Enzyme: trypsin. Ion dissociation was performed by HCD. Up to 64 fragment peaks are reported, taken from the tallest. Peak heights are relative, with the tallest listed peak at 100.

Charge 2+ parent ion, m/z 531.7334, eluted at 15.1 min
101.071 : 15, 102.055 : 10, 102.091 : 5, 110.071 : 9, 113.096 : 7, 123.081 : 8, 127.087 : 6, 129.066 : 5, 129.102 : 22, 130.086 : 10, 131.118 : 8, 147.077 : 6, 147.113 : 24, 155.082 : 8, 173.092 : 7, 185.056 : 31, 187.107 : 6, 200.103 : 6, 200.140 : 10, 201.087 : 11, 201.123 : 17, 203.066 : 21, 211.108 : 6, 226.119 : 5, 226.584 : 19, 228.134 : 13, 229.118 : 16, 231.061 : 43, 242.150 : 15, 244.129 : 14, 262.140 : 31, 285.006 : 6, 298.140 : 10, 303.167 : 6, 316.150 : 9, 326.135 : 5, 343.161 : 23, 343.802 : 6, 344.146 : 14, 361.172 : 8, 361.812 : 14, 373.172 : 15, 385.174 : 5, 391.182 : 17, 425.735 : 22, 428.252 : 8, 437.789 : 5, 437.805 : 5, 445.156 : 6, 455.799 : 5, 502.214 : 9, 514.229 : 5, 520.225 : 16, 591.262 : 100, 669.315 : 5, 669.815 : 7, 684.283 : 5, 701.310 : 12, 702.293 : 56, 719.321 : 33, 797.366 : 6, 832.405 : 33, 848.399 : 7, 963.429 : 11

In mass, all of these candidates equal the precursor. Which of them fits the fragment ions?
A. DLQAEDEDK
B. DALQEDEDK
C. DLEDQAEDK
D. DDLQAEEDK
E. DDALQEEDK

D, namely DDLQAEEDK.

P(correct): 0.99
Assigned peaks: 101.071 [imm. Q]; 102.055 [imm. E]; 129.102 [y(1)-18]; 130.086 [y(1)-17]; 147.113 [y(1)]; 173.092 [internal-AE-28]; 200.103 [internal-QA]; 201.087 [internal-AE]; 201.123 [internal-DL-28]; 203.066 [a(2)]; 229.118 [internal-DL]; 231.061 [b(2)]; 242.150 [internal-LQ]; 244.129 [y(2)-18]; 262.140 [y(2)]; 316.150 [a(3)]; 326.135 [b(3)-18]; 344.146 [b(3)]; 373.172 [y(3)-18]; 391.182 [y(3)]; 445.156 [internal-AEED]; 502.214 [y(4)-18]; 520.225 [y(4)]; 591.262 [y(5)]; 701.310 [y(6)-18]; 702.293 [y(6)-17]; 719.321 [y(6)]; 832.405 [y(7)]